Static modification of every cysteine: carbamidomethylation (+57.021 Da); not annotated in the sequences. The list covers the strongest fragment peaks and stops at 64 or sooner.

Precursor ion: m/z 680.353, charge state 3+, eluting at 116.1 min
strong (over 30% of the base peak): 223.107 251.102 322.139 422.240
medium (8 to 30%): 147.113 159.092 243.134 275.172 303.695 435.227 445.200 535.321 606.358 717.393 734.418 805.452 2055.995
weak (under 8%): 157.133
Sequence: SYAILEDSLNQAQAIFQK - confident, 99%
Molecular formula: C91H143N23O30 | Monoisotopic mass: 2038.0371 Da | Explained intensity: 86% | Bonds covered: 10 of 17 | From protein: Farnesyl diphosphate synthase (IGS65_005055, A0AAX1JZF5) | Species: Streptococcus mutans | Observed mass: 2038.037 Da
Assigned peaks: a2 = 223.107 | b3 = 322.139 | b2 = 251.102 | y3 = 422.240 | y5 = 606.358 | y4 = 535.321 | y1 = 147.113 | b4 = 435.227 | y2 = 275.172 | y7 = 805.452 | y6 = 734.418 | y6-NH3 = 717.393 | internal-LE = 243.134

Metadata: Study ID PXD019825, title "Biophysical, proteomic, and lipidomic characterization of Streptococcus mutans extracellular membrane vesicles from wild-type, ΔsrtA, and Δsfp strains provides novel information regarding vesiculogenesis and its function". Source organism: Streptococcus mutans serotype C. The sample: material: cytoplasmic membrane; medium: Terleckyj defined medium; genotype: sfp deletion. Digestion was done with trypsin. Data acquired on Q Exactive HF.